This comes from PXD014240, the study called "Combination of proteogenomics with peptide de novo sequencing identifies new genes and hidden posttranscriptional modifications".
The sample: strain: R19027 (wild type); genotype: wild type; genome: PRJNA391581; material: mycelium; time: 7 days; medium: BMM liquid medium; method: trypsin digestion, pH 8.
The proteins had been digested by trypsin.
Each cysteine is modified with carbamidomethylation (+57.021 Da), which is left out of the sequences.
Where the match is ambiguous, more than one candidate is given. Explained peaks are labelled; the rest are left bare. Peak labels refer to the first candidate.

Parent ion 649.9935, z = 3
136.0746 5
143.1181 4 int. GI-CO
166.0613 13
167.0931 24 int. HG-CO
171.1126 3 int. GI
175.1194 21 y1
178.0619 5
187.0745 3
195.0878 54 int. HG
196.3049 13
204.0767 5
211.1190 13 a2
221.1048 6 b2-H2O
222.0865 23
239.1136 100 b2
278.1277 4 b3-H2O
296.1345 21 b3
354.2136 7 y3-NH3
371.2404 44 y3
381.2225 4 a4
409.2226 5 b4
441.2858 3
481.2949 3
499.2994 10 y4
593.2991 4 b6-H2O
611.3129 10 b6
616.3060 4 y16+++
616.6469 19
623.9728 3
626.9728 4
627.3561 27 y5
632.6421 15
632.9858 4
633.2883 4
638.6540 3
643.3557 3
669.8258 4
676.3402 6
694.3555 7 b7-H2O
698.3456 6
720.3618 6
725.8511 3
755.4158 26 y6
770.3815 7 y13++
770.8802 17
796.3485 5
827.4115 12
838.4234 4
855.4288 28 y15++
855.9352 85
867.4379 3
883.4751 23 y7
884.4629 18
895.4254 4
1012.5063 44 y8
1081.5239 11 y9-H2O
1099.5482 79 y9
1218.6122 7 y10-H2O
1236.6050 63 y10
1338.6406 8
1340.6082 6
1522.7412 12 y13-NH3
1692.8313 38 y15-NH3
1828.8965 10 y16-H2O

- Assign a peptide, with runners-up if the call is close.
  THGITTTHSEQQQQPVR, 99%